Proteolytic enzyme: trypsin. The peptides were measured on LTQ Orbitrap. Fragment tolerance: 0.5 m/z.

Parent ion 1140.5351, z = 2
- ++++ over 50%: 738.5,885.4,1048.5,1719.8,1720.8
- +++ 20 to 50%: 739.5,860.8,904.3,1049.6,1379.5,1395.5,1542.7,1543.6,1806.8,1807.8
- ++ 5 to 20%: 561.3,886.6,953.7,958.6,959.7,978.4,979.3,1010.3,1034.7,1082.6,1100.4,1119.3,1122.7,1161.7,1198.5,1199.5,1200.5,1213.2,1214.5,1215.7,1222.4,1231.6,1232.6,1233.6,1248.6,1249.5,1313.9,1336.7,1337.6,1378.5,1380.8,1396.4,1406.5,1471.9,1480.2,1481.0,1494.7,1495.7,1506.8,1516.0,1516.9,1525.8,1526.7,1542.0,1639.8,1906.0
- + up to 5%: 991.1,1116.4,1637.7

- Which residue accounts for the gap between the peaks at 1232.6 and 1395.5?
  Observed 162.9, residue mass 163.1, matched to tyrosine (Y).

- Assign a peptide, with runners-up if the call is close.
  #1 FNIVSPGADMSIYFPYSESR	high

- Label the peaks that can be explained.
  y6 = 738.5, y15 = 1719.8, y15+i = 1720.8, y7 = 885.4, y8 = 1048.5, y16 = 1806.8, y15²⁺ = 860.8, y16²⁺ = 904.3, y16+i = 1807.8, b14+i = 1543.6, b14 = 1542.7, y6+i = 739.5, y11 = 1379.5, y8+i = 1049.6, b13 = 1395.5, y10 = 1248.6, b12 = 1232.6, y12 = 1494.7, y17²⁺ = 953.7, b13+i = 1396.4, y12+i = 1495.7, b12+i = 1233.6, y10-NH3 = 1231.6, y9 = 1161.7, y17 = 1906.0, y10+i = 1249.5, b13-NH3 = 1378.5, b5 = 561.3, b15 = 1639.8

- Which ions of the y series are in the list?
  y6, y7, y8, y9, y10, y11, y12, y15, y16 and y17.

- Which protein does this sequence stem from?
  Sucrose synthase 1 (SUS1, P31924), residues 524 to 543; number of other genes with the same peptide: 1.

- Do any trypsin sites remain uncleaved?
  No missed sites.

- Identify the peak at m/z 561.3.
  You are looking at b5 at m/z 561.3, which corresponds to the first 5 residues (FNIVS), charge 1+.